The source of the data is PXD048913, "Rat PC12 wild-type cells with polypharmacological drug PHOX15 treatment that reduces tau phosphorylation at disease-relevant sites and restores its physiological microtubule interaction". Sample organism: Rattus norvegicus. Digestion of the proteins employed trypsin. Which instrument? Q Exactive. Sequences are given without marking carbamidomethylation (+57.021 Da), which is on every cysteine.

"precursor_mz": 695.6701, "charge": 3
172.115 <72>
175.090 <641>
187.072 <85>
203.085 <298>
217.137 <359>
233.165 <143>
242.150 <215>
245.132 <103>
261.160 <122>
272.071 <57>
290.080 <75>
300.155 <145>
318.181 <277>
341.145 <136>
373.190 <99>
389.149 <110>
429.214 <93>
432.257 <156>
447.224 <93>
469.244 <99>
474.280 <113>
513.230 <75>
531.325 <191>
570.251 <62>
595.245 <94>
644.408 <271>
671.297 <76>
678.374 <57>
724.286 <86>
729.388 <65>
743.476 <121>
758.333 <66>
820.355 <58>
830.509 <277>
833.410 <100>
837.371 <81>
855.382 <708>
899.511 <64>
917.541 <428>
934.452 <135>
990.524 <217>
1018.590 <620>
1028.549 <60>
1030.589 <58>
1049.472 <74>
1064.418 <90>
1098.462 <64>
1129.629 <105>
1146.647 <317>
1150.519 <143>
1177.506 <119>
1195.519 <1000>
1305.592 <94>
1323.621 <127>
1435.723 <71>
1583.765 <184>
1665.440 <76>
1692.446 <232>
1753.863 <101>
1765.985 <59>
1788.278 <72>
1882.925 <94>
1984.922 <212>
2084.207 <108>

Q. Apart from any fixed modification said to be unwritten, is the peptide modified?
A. No reportable modification.

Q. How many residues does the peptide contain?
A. Residue count: 20.

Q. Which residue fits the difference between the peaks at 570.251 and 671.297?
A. Difference 101.046, in line with threonine (T) (residue mass 101.048).

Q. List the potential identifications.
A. AMEGIFIKPGADPSTGHDEL, probability 0.99

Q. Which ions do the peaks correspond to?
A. y4 at 513.230 | y5 at 570.251 | y6 at 671.297 | y7 at 758.333 | y8 at 855.382 | y11 at 1098.462 | y12 at 1195.519 | y13 at 1323.621 | y15 at 1583.765 | y17 at 1753.863 | y18 at 1882.925 | b2 at 203.085 | b4 at 389.149 | y8-H2O at 837.371 | y12-H2O at 1177.506 | y13-H2O at 1305.592 | a2 at 175.090 | EGI internal at 300.155 | GIF internal at 318.181 | PGAD internal at 341.145 | EGIF internal at 447.224 | PSTGHD internal at 595.245
Likely also present: MLQTSSVLVSGLR [z=2] - b2 at 245.132 | b3 at 373.190 | y4 at 432.257 | y5 at 531.325 | y6 at 644.408 | y7 at 743.476 | y8 at 830.509 | y9 at 917.541 | y10 at 1018.590 | y11 at 1146.647